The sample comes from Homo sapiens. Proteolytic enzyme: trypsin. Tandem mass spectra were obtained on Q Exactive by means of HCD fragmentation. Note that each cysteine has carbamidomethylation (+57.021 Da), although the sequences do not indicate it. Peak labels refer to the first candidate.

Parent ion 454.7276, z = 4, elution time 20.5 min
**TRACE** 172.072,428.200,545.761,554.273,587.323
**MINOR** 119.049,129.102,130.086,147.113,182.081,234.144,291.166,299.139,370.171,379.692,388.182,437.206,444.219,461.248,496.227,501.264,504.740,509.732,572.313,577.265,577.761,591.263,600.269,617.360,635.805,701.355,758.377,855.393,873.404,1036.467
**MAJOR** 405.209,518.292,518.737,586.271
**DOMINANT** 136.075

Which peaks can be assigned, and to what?
y1 +K at 147.113; y2 +S at 234.144; y3 +G at 291.166; y4 +N at 405.209; y5 +L at 518.292; y6 +V at 617.360; b4 at 444.219; b5 +K at 572.313; b6 +E at 701.355; b7 +G at 758.377; b7²⁺ at 379.692; b8 +D at 873.404; b8²⁺ at 437.206; b9 +Y at 1036.467; b9²⁺ at 518.737; b10²⁺ +Y at 600.269; y1-H2O at 129.102; y1-NH3 at 130.086; y4-NH3 at 388.182; y5-NH3 at 501.264; b8-H2O at 855.393; b8-H2O²⁺ at 428.200; b9-H2O²⁺ at 509.732; b10-H2O²⁺ at 591.263; internal NG at 172.072; Y immonium at 136.075

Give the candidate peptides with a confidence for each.
TRADKEGDYYVLNGSK [99%]